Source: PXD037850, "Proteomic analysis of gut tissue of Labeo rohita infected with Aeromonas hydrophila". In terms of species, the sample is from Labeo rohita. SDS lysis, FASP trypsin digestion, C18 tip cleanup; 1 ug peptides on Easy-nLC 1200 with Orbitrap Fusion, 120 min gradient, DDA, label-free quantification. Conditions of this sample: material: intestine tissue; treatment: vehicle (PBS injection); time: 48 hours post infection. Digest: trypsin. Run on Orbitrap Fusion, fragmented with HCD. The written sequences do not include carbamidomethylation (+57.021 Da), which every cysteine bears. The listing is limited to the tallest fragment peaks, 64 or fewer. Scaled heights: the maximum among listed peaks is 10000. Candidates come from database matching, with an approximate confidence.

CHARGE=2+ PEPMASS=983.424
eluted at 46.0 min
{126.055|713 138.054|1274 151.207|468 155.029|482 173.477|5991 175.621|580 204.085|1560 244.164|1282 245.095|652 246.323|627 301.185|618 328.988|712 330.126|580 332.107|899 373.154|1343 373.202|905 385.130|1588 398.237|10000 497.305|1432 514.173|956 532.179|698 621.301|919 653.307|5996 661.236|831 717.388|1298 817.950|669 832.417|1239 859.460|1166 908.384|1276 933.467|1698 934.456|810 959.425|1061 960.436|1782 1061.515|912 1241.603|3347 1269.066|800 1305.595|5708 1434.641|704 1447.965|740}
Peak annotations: y2 +PK = 244.164; y3 +G = 301.185; y4 +P = 398.237; y5 +V = 497.305; y7 +GY = 717.388; y8 +D = 832.417; y9 +T = 933.467; y10 +Q = 1061.515; y12 +PM[+15.9949] = 1305.595; y12++ = 653.307; y13 +E = 1434.641; b5 = 532.179; b6 +E = 661.236; y12-CH4SO = 1241.603; b4-H2O = 385.130; b5-H2O = 514.173; internal-PM[+15.9949] = 245.095; internal-SDE = 332.107; internal-PM[+15.9949]Q = 373.154
Candidate: EASDEEPM[+15.9949]QTDGYVPGPK (very high, 99%)
Calculated monoisotopic mass: 1964.8310 Da
Share of listed intensity explained: 64%
Cleavages seen: 10 of 17
Neutral mass: 1964.833 Da
Order taken from the database: E1-E5, P7-M8, G12-Y13, P17-K18